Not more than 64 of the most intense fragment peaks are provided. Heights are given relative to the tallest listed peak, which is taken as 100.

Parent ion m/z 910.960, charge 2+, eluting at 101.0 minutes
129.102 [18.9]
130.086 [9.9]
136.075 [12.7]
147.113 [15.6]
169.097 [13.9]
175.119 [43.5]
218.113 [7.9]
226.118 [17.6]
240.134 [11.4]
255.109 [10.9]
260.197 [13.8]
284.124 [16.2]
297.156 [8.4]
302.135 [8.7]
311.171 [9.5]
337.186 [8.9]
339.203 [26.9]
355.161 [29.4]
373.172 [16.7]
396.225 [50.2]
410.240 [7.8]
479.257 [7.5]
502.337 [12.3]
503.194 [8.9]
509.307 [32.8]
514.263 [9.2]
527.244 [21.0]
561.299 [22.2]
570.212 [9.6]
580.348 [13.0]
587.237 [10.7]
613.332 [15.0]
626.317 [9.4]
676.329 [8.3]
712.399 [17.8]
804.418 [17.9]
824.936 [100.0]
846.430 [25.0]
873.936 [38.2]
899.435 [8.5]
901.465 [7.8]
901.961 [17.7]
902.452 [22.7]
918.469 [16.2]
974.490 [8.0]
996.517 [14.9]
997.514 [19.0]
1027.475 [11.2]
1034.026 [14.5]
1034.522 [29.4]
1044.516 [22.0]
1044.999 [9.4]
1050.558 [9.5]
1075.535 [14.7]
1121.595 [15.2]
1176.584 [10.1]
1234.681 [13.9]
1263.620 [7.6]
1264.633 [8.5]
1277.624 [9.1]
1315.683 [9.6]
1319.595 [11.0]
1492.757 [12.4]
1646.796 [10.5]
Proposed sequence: (+57.02)-DREELAQQYETILR 55%; or D(+57.02)REELAQQYETILR 25%; or other 20%
Precursor neutral mass: 1819.905 Da
Fragment assignments (top candidate):
129.102 [18.9] <unknown>
130.086 [9.9] <unknown>
136.075 [12.7] <immonium Y>
147.113 [15.6] <unknown>
169.097 [13.9] <unknown>
175.119 [43.5] <y1>
218.113 [7.9] <unknown>
226.118 [17.6] <unknown>
240.134 [11.4] <unknown>
255.109 [10.9] <unknown>
260.197 [13.8] <unknown>
284.124 [16.2] <unknown>
297.156 [8.4] <unknown>
302.135 [8.7] <unknown>
311.171 [9.5] <unknown>
337.186 [8.9] <unknown>
339.203 [26.9] <unknown>
355.161 [29.4] <unknown>
373.172 [16.7] <unknown>
396.225 [50.2] <unknown>
410.240 [7.8] <unknown>
479.257 [7.5] <unknown>
502.337 [12.3] <y4>
503.194 [8.9] <unknown>
509.307 [32.8] <unknown>
514.263 [9.2] <unknown>
527.244 [21.0] <unknown>
561.299 [22.2] <y9 2+>
570.212 [9.6] <b4-NH3>
580.348 [13.0] <unknown>
587.237 [10.7] <b4>
613.332 [15.0] <unknown>
626.317 [9.4] <unknown>
676.329 [8.3] <unknown>
712.399 [17.8] <unknown>
804.418 [17.9] <unknown>
824.936 [100.0] <y13 2+>
846.430 [25.0] <unknown>
873.936 [38.2] <unknown>
899.435 [8.5] <b7>
901.465 [7.8] <unknown>
901.961 [17.7] <precursor-H2O 2+>
902.452 [22.7] <precursor-NH3 2+>
918.469 [16.2] <unknown>
974.490 [8.0] <unknown>
996.517 [14.9] <unknown>
997.514 [19.0] <unknown>
1027.475 [11.2] <b8>
1034.026 [14.5] <unknown>
1034.522 [29.4] <unknown>
1044.516 [22.0] <unknown>
1044.999 [9.4] <unknown>
1050.558 [9.5] <y8>
1075.535 [14.7] <unknown>
1121.595 [15.2] <y9>
1176.584 [10.1] <unknown>
1234.681 [13.9] <y10>
1263.620 [7.6] <unknown>
1264.633 [8.5] <unknown>
1277.624 [9.1] <unknown>
1315.683 [9.6] <unknown>
1319.595 [11.0] <b10>
1492.757 [12.4] <y12>
1646.796 [10.5] <b13>

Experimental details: In terms of species, the sample is from Mus musculus. The proteins had been digested by trypsin. MS2 spectra: HCD, acquired on Q Exactive Plus.